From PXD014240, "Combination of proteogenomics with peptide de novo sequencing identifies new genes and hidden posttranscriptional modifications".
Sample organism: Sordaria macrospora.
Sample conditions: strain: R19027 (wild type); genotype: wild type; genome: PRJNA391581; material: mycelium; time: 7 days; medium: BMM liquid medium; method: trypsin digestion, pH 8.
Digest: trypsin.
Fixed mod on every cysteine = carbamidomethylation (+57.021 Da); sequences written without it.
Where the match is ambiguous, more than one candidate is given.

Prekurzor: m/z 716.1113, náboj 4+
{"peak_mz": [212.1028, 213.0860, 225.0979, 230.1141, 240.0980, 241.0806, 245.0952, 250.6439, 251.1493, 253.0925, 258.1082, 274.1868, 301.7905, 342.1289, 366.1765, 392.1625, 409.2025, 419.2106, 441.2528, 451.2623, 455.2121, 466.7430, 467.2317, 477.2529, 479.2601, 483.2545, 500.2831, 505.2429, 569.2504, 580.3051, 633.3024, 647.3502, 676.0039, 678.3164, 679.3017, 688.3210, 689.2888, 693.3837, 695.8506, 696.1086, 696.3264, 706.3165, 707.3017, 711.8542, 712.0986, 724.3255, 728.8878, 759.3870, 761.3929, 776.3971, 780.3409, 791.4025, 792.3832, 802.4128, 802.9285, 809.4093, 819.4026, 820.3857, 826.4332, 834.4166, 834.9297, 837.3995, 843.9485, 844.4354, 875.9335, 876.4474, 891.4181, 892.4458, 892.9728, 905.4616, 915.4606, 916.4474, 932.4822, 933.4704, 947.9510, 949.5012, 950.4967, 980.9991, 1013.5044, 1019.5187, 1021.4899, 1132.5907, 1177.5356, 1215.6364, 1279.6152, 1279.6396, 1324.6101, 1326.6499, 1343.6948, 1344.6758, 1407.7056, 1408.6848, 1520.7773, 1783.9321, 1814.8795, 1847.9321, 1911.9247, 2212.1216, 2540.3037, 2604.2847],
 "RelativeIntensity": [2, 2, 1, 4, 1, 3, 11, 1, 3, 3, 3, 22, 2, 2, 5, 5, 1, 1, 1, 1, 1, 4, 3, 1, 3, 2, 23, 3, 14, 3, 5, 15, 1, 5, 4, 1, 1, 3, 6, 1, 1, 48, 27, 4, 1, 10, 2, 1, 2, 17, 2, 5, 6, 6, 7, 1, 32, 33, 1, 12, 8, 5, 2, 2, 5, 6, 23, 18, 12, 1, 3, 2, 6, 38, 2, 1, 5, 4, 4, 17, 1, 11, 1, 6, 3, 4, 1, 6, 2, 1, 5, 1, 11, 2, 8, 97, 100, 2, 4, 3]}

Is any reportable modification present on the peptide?
Yes, oxidation on M10 and oxidation on M14.

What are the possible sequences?
QETIDHLLPM(ox)FLQM(ox)LKDEFPEVR - 99%

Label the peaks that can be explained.
225.10 = internal DH-CO | 230.11 = a2 | 240.10 = b2-H2O | 241.08 = b2-NH3 | 245.10 = internal PM(ox) | 250.64 = y4^2 | 251.15 = internal HL | 253.09 = internal DH | 258.11 = b2 | 274.19 = y2 | 342.13 = b3-NH3 | 366.18 = internal IDH | 392.16 = internal PM(ox)F | 419.21 = b7^2 | 455.21 = b4-NH3 | 466.74 = b8-H2O^2 | 467.23 = b8-NH3^2 | 479.26 = internal IDHL | 483.25 = y4-NH3 | 500.28 = y4 | 569.25 = b5-H2O | 633.30 = internal PM(ox)FLQ | 647.35 = y5 | 695.85 = y11-NH3^2 | 696.33 = a6 | 706.32 = b6-H2O | 707.30 = b6-NH3 | 711.85 = p-NH3^4 | 712.10 = p-NH3^4+i | 724.33 = b6 | 776.40 = y6 | 780.34 = internal PM(ox)FLQM(ox) | 809.41 = a7 | 819.40 = b7-H2O | 820.39 = b7-NH3 | 834.42 = y13^2 | 837.40 = b7 | 891.42 = y7 | 932.48 = b8-H2O | 933.47 = b8-NH3 | 947.95 = y15-NH3^2 | 950.50 = b8 | 1019.52 = y8 | 1132.59 = y9 | 1177.54 = b10-NH3 | 1215.64 = y10-CH4SO | 1279.64 = y10 | 1324.61 = b11-NH3 | 1343.69 = y11-CH4SO | 1407.71 = y11 | 1520.78 = y12 | 1814.88 = y14 | 1847.93 = y15-CH4SO | 1911.92 = y15 | 2540.30 = y21-CH4SO | 2604.28 = y21

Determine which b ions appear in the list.
b2, b6, b7 and b8.

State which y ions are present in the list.
y2, y4, y5, y6, y7, y8, y9, y10, y11, y12, y13, y14, y15 and y21.

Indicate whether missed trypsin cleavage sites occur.
Missed after K16; count 1.